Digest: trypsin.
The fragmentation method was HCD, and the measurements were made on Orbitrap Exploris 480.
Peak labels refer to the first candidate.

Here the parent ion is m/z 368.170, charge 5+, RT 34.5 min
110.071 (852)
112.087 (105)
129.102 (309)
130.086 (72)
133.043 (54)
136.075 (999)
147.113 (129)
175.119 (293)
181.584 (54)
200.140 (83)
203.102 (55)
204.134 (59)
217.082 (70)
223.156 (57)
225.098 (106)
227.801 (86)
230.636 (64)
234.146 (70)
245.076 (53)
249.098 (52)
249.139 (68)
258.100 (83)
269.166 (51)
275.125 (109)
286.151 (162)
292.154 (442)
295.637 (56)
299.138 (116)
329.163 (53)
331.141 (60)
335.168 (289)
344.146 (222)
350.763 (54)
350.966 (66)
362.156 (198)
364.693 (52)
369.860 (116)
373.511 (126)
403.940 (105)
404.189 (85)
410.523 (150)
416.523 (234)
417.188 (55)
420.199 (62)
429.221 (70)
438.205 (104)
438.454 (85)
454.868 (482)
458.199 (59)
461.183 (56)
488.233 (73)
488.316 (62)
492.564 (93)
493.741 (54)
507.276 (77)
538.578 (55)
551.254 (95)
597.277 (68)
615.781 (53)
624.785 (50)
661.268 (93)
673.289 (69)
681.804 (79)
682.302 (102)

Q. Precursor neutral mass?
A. It is 1835.814 Da, since (m/z − 1.00728) × 5 gives that value.

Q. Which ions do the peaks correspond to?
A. y1+ +R at 175.119; y3++ +RE at 230.636; y5+++ +RE at 249.139; y6+++ +E at 292.154; y7+++ +E at 335.168; y8+++ +D at 373.511; y9+++ +E at 416.523; y10++ +D at 681.804; y10+++ at 454.868; y11+++ +L at 492.564; y13^5 +HH at 350.763; b2+ +SH at 225.098; b3+ +H at 362.156; b3++ at 181.584; b5++ +LD at 295.637; y2-H2O+ at 286.151; y5-NH3++ at 364.693; y6-NH3++ at 429.221; y7-NH3++ at 493.741; y8-NH3++ at 551.254; y10-NH3++ at 673.289; b3-H2O+ at 344.146; internal DE-CO at 217.082; internal DE at 245.076; internal HH at 275.125; H immonium at 110.071; R-NH3 immonium at 112.087; y13^5 13C at 350.966; y10++ 13C at 682.302

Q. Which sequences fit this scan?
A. SHHLDEDEERERER, probability 99%